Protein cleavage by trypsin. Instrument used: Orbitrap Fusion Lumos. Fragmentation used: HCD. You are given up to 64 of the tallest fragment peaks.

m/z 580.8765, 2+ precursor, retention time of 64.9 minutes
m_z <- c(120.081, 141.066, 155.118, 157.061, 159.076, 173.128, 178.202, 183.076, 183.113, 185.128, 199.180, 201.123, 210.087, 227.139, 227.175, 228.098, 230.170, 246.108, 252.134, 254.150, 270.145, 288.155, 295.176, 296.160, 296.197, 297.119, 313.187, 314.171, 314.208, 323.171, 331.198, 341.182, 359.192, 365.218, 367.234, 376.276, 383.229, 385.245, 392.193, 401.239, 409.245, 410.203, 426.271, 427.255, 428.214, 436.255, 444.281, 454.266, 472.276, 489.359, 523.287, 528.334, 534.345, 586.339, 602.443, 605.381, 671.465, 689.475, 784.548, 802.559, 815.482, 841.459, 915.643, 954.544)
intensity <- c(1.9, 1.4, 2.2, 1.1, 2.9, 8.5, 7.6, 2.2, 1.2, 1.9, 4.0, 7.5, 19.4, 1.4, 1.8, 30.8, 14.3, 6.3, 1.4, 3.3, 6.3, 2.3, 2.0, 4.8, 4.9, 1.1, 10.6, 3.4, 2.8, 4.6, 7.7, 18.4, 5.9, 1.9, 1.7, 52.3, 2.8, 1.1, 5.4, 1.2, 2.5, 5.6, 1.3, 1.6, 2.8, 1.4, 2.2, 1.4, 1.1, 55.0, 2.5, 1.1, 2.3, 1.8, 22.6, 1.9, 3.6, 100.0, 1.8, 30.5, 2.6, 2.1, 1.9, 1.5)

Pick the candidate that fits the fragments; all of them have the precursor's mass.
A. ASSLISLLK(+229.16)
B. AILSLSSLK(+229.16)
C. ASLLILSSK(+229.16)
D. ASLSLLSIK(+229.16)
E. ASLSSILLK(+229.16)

Selected: A, ASSLISLLK(+229.16). Matched b and y fragment ions: 10 for A, 4 for B, 3 for C, 7 for D and 6 for E.

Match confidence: 99%
Fragment annotation: {"b2-H2O": 141.066, "b2": 159.076, "int. SL-CO": 173.128, "int. SL-H2O": 183.113, "int. LI-CO": 199.180, "int. SL": 201.123, "int. LI": 227.175, "b3-H2O": 228.098, "whole tag": 230.170, "b3": 246.108, "int. SSL-H2O": 270.145, "int. SSL": 288.155, "int. SLI-H2O": 296.197, "int. SLI": 314.208, "a4": 331.198, "b4-H2O": 341.182, "b4": 359.192, "y1": 376.276, "int. SSLI": 401.239, "a5": 444.281, "b5-H2O": 454.266, "b5": 472.276, "y2": 489.359, "y3": 602.443, "y4-H2O": 671.465, "y4": 689.475, "y5-H2O": 784.548, "y5": 802.559, "y6": 915.643}